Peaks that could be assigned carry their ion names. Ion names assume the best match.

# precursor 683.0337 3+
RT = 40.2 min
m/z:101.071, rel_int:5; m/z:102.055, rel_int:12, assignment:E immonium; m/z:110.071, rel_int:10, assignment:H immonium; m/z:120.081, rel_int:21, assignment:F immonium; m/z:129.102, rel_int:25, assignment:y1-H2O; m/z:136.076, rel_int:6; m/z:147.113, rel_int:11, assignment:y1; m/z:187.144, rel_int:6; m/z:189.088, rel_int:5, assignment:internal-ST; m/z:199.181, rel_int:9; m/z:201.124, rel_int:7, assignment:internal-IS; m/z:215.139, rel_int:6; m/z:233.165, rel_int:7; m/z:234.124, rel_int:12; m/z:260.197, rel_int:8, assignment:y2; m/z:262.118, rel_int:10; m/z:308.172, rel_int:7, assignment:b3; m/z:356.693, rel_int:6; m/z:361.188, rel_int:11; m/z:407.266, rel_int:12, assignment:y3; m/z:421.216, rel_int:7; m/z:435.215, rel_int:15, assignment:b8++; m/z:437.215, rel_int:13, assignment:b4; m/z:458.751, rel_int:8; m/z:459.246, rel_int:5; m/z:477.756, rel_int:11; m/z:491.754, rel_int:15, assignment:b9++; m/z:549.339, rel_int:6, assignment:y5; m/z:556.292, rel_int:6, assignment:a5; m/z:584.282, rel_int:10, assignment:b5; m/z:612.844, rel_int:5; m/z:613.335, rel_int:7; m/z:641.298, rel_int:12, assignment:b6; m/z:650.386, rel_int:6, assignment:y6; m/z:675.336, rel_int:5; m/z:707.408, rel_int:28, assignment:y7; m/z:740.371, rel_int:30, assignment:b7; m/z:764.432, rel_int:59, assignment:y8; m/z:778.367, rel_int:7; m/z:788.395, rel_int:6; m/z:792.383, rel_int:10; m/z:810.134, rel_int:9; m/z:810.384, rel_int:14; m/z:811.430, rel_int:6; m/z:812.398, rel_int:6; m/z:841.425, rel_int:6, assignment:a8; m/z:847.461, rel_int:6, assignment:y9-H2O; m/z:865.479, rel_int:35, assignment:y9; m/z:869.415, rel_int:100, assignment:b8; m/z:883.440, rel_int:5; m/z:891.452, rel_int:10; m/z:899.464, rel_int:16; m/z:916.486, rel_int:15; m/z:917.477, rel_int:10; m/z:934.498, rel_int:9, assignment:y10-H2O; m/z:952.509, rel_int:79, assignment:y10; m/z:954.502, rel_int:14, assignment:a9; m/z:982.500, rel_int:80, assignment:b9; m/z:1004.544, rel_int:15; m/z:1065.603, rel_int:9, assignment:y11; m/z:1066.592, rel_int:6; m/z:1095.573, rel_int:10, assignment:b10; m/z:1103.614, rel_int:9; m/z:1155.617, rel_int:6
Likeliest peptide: GLHEFGVELISTGGTAAFLK, 99%
Elemental formula: C94H147N23O28 | Mass error: +0.3 ppm | Cleavages seen: 16 of 19 | Protein match: Bifunctional purine biosynthesis protein PurH (purH, B2URE6) | Residues: 22-41 | Residues the ladder does not order: G1-H3

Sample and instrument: Sample source (organism): Akkermansia muciniphila ATCC BAA-835. Experimental condition: strain: MucT (ATCC BAA-835); material: cells; medium: basal medium; treatment: vehicle control; time: 12 h. Proteolysis: trypsin. The instrument in this experiment was Orbitrap Exploris 480; ions were fragmented by HCD.